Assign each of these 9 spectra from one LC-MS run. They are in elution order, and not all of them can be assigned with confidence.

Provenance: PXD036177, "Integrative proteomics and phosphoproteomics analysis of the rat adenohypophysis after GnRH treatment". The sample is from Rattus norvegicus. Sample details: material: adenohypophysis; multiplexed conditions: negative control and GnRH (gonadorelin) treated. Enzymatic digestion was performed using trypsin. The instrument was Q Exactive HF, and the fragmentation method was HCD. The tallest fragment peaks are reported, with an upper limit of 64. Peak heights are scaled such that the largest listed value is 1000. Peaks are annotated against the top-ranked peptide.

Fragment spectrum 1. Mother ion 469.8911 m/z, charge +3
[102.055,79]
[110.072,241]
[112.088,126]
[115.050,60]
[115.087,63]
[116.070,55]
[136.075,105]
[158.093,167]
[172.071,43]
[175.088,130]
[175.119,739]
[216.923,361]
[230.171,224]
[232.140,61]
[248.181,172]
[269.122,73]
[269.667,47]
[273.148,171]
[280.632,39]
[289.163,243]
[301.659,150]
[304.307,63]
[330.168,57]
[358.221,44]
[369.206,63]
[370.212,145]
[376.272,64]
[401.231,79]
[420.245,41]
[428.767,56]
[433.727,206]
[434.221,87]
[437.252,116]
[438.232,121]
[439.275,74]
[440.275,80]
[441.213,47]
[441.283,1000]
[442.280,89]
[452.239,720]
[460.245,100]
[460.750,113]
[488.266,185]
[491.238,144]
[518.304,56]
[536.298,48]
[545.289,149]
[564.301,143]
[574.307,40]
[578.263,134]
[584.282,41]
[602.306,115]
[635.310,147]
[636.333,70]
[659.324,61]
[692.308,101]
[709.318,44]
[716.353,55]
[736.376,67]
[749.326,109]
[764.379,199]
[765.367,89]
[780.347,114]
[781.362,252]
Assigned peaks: 175.119 y1+ +R, 232.140 y2+ +G, 289.163 y3+ +G, 491.238 y4+ +W(ox), 578.263 y5+ +S, 692.308 y7+ +GG, 749.326 y8+ +G, 488.266 b4+, 545.289 b5+ +G, 602.306 b6+ +G, 659.324 b7+ +G, 716.353 b8+ +G, 158.093 y1-NH3+, 280.632 y5-H2O++, 172.071 internal GGG, 112.088 imm. R-NH3, 230.171 whole tag
Assignment: (tmt)-SGGGGGGGGGSW(ox)GGR 0.90
Chemical formula: C53[13C]4H87N20[15N]O21
Stretches of unproven order: S1-G4

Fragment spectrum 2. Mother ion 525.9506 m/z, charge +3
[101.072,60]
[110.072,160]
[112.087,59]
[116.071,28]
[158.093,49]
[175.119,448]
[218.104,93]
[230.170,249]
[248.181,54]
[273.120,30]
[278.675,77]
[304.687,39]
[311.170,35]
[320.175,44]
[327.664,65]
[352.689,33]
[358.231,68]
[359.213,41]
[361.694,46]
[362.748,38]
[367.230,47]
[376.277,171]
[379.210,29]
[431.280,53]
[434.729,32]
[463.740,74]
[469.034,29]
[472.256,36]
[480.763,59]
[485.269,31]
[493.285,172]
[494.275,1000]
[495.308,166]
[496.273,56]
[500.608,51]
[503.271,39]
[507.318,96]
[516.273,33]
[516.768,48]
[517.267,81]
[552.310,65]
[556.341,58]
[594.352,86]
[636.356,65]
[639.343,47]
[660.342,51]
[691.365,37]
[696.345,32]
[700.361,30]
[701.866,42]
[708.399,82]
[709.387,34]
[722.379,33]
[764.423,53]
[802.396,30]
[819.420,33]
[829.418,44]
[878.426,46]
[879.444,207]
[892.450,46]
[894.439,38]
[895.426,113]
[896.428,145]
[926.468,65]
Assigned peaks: 376.277 y1+ +K(tmt), 507.318 y2+ +M, 594.352 y3+ +S, 708.399 y4+ +N, 367.230 b1+ +(tmt)-H, 552.310 b4+ +AGG, 639.343 b5+ +S, 320.175 b5++, 434.729 b7++ +TQ, 691.365 y4-NH3+, 819.420 y5-NH3+, 311.170 b5-H2O++, 722.379 b6-H2O+, 361.694 b6-H2O++, 101.072 imm. Q, 110.072 imm. H, 230.170 whole tag
Assignment: (tmt)-HAGGSTQNSMK(tmt) 0.99
Chemical formula: C59[13C]8H112N18[15N]2O21S
Stretches of unproven order: A2-G4, T6-Q7

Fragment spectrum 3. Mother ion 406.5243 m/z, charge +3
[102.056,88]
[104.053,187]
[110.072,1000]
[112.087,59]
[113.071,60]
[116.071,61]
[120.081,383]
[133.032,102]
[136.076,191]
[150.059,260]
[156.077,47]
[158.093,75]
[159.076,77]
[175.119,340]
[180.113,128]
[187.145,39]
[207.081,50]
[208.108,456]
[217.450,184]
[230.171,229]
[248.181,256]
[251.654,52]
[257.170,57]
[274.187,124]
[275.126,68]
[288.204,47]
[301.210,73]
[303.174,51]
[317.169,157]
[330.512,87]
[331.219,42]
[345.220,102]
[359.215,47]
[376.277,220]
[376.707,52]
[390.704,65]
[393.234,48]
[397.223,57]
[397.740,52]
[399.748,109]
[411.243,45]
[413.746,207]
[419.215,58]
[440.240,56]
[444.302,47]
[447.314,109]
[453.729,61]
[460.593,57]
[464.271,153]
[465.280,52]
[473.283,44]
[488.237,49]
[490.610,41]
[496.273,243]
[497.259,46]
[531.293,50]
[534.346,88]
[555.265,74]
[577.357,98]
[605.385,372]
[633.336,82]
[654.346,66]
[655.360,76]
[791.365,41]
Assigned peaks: 150.059 y1+ +M, 207.081 y2+ +G, 359.215 b1+ +(tmt)-E, 496.273 b2+ +H, 633.336 b3+ +H, 317.169 b3++, 390.704 b4++ +F, 419.215 b5++ +G, 453.729 b6-H2O++, 331.219 a1+, 102.056 imm. E, 104.053 imm. M, 110.072 imm. H, 120.081 imm. F, 230.171 whole tag
Assignment: (tmt)-EHHFGSSGM 0.99
Chemical formula: C49[13C]4H77N14[15N]O16S
Stretches of unproven order: none

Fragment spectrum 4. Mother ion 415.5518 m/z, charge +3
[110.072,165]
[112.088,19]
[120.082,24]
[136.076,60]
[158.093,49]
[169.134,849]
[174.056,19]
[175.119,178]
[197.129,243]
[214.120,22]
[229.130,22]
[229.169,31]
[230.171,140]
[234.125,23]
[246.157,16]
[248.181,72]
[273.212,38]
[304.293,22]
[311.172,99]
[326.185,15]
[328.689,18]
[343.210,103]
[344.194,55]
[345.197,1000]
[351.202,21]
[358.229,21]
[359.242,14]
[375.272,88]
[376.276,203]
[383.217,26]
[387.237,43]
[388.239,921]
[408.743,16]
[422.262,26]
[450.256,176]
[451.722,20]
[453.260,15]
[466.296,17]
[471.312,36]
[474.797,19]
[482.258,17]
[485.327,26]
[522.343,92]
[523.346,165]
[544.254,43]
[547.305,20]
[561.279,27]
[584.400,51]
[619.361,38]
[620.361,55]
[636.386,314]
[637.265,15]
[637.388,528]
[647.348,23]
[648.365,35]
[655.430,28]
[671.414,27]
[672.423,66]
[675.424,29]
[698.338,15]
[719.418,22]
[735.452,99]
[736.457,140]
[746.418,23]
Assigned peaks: 175.119 y1+ +R, 246.157 y2+ +A, 343.210 y3+ +P, 561.279 y4+ +W(diox), 698.338 y5+ +H, 450.256 b2+ +(tmt)-GY, 547.305 b3+ +P, 451.722 b5++ +HW(diox), 158.093 y1-NH3+, 229.130 y2-NH3+, 326.185 y3-NH3+, 544.254 y4-NH3+, 422.262 a2+, 110.072 imm. H, 112.088 imm. R-NH3, 136.076 imm. Y, 230.171 whole tag
Assignment: (tmt)-GYPHW(diox)PAR 0.40 or another sequence or form 0.60

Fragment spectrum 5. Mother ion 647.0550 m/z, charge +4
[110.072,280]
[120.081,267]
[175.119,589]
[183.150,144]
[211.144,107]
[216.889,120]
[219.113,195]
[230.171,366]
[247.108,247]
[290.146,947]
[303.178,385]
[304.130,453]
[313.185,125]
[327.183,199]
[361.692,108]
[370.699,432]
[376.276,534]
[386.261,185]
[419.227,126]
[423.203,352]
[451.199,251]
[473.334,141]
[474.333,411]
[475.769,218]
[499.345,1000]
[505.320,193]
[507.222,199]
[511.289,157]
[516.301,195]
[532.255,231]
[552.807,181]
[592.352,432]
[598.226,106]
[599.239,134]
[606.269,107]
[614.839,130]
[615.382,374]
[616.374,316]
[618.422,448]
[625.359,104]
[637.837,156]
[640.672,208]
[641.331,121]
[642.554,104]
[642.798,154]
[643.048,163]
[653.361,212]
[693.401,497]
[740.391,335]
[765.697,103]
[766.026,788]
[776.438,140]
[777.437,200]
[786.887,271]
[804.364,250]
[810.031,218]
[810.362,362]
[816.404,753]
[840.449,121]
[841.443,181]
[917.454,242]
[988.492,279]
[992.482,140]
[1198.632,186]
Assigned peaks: none
Assignment: none found

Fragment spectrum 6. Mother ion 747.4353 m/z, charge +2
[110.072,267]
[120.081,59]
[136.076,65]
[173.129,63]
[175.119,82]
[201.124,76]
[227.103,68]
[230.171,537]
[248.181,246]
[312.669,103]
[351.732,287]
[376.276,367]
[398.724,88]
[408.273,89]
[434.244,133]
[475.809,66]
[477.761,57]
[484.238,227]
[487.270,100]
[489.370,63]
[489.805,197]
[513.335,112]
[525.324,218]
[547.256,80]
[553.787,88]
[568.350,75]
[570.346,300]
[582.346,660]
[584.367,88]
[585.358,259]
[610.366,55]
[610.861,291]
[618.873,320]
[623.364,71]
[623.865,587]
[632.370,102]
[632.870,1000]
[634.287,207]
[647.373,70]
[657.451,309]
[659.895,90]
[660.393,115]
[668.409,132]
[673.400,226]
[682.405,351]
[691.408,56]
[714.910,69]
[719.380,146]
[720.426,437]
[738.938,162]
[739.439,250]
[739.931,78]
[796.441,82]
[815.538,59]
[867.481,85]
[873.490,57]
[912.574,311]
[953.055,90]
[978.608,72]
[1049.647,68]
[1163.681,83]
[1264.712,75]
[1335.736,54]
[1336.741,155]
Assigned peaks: none
Assignment: not identified

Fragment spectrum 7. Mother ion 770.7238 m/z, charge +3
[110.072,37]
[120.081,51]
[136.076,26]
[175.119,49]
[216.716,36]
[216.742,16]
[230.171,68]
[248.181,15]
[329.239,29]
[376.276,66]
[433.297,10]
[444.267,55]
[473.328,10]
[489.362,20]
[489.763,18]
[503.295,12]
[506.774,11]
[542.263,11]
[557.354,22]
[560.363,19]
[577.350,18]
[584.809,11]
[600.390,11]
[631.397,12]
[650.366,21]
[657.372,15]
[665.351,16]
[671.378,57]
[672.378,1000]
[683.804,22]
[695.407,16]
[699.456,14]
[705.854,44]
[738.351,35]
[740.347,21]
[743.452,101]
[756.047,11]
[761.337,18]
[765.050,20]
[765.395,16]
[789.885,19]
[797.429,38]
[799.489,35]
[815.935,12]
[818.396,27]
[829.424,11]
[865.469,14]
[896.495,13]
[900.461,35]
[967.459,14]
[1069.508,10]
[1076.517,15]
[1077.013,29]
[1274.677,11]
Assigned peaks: 175.119 y1+ +R, 829.424 y7+, 900.461 y8+ +A, 967.459 y17++, 705.854 b10++, 765.050 precursor-NH3+++, 110.072 imm. H, 120.081 imm. F, 136.076 imm. Y, 230.171 whole tag
Assignment: (tmt)-FTHGFQNIVDAYGIGTYR + a sodium ion in place of a proton (+21.982 Da) (site open) 0.40 or another sequence or form 0.60

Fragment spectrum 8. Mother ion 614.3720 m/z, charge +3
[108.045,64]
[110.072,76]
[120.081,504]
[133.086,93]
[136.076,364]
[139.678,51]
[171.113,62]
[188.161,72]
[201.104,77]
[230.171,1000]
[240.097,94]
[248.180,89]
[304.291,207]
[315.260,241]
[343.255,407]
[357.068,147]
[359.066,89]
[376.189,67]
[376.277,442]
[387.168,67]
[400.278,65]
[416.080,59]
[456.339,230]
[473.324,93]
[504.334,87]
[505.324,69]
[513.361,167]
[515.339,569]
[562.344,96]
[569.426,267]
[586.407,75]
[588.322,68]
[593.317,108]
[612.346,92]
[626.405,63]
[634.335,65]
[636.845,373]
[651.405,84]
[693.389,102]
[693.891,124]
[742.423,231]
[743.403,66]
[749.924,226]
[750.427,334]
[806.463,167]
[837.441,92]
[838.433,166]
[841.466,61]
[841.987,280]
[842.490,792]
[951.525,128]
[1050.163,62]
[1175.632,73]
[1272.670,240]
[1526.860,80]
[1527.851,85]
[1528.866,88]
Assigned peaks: none
Assignment: none found

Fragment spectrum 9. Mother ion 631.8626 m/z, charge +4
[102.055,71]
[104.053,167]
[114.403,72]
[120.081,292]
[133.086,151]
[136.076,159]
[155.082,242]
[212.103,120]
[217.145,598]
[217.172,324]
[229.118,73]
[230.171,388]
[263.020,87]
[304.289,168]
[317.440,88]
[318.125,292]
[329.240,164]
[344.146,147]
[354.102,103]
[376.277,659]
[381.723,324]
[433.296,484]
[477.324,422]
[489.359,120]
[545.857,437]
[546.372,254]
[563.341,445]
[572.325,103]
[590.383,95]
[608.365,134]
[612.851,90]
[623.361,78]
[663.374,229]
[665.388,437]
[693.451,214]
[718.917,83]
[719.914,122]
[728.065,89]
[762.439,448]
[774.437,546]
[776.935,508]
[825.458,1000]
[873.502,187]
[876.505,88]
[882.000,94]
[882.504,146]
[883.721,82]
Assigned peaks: 376.277 y1+ +K(tmt), 477.324 y2+ +T, 608.365 y3+ +M, 665.388 y4+ +G, 762.439 y5+ +P, 381.723 y5++, 612.851 y9++, 663.374 y10++ +T, 719.914 y11++ +L, 776.935 y12++ +N, 329.240 b1+ +(tmt)-V, 563.341 b3+ +FS, 774.437 b5+ +PN, 873.502 b6+ +V, 155.082 internal PG, 212.103 internal PN, 104.053 imm. M, 120.081 imm. F, 230.171 whole tag
Assignment: (tmt)-VFSPNVVNLTLVDLPGMTK(tmt) and a sodium ion in place of a proton (+21.982 Da), position not fixed by the fragments 0.90